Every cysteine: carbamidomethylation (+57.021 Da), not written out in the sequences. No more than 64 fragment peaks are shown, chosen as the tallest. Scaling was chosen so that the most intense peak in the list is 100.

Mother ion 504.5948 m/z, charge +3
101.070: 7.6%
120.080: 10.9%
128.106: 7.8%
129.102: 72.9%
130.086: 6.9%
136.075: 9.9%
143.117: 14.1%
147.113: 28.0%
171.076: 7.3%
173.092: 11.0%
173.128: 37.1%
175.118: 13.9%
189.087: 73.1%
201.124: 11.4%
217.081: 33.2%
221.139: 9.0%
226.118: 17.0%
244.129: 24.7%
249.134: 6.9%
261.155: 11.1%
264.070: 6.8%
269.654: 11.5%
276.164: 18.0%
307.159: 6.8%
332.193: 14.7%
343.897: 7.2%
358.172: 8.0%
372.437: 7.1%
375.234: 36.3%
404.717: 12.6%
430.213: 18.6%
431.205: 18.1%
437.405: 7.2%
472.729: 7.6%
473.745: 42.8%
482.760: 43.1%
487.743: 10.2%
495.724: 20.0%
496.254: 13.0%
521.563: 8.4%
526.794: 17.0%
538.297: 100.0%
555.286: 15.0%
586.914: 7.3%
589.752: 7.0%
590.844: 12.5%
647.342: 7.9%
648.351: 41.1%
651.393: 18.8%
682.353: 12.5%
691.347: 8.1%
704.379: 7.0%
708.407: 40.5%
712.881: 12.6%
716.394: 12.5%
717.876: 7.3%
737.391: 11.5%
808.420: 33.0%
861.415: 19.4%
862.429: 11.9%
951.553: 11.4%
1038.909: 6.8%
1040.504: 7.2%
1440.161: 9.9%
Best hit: SEDKTDKGIYVTR (0.99)
Modified residues: none | Formula: C64H106N18O24 | Mass error: -0.1 ppm | Backbone bonds with an ion: 10 of 12 | Protein match: Tax1-binding protein 3 (TAX1BP3, O14907) | Organism: Homo sapiens | Residues whose order the peaks leave open: T5-K7
Explained peaks: 538.297 y4+, 189.087 a2+, 648.351 y11++, 708.407 y6+, 375.234 y3+, 217.081 b2+, 651.393 y5+, 431.205 b8++, 276.164 y2+, 526.794 y9++, 175.118 y1+, 712.881 y12++, 590.844 y10++, 269.654 y4++, 487.743 b9++, 136.075 imm(Y)

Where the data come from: The sample is from Homo sapiens. Method used for fragmentation: HCD.